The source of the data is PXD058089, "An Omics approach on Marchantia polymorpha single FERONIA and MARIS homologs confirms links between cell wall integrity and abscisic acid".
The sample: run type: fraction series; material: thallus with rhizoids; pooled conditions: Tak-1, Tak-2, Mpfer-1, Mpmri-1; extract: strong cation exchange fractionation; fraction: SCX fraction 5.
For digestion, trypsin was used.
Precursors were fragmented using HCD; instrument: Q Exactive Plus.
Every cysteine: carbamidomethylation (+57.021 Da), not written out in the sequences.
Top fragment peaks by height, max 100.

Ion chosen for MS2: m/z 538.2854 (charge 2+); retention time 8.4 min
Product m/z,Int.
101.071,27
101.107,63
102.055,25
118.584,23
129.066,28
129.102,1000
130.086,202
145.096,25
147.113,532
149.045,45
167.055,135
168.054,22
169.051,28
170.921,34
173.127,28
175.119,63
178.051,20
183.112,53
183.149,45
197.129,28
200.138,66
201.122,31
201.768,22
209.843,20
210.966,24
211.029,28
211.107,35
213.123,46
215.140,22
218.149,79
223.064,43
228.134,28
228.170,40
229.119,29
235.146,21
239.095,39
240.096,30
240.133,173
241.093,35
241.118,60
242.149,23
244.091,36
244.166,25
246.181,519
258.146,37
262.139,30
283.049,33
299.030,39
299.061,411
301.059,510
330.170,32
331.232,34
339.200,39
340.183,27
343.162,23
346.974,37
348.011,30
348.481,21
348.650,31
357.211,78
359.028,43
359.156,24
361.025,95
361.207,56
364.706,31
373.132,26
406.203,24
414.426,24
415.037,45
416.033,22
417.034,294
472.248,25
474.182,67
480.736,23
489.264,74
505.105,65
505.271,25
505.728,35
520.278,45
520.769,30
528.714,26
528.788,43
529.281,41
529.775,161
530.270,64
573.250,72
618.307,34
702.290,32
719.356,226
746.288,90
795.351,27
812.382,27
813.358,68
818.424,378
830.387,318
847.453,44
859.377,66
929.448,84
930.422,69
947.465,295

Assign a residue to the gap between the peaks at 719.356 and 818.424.
Observed 99.068, residue mass 99.068, matched to valine (V).

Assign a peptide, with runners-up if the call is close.
KEVTEQDVK
Chance of being right: 0.99

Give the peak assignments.
129.102 = y1-H2O, 147.113 = y1, 246.181 = y2, 818.424 = y7, 830.387 = b7, 947.465 = y8, 719.356 = y6, 130.086 = y1-NH3, 240.133 = b2-H2O, 529.775 = precursor-NH3++, 929.448 = b8, 357.211 = b3, 489.264 = y4, 813.358 = b7-NH3, 474.182 = int. TEQD, 101.107 = a1, 241.118 = b2-NH3, 361.207 = y3, 183.112 = int. VT-H2O, 529.281 = precursor-H2O++, 228.170 = y2-H2O, 339.200 = b3-H2O, 258.146 = b2, 244.091 = int. QD, 211.107 = int. EV-H2O, 618.307 = y5, 201.122 = int. VT, 229.119 = int. EV, 173.127 = int. VT-CO, 812.382 = b7-H2O, 340.183 = b3-NH3, 101.071 = Q immonium, 373.132 = int. EQD, 102.055 = E immonium, 359.156 = int. TEQ, 343.162 = int. QDV